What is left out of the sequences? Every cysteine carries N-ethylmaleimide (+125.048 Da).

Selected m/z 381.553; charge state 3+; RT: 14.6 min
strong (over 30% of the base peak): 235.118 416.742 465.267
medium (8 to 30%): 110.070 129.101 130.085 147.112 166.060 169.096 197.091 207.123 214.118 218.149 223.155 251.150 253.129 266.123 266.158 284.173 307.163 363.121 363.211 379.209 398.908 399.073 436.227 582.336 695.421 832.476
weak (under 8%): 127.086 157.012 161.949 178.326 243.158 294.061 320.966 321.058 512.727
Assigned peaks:
147.112,y1
218.149,y2
582.336,y5
695.421,y6
832.476,y7
416.742,y7(2+)
465.267,y8(2+)
214.118,b2
129.101,y1-H2O
130.085,y1-NH3
197.091,b2-NH3
379.209,IHQ internal
436.227,HQVA internal
110.070,H immonium
Match: VNPHIHQVAK
Match probability: 99%
Mods: none | Elemental formula: C51H83N17O13 | Matched intensity: 46% | Backbone bonds with an ion: 6 of 9 | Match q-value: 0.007 | Neutral mass: 1141.637 Da | Stretches of unproven order: V1-N2, H6-V8

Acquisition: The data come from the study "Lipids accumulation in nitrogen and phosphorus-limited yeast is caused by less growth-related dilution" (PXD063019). The study covers Yarrowia lipolytica and Rhodotorula toruloides. Sample details: strain: IFO0880; material: cells; method: label-free data-dependent acquisition, Orbitrap Fusion Lumos. Cleavage enzyme: trypsin. Dissociation method: HCD.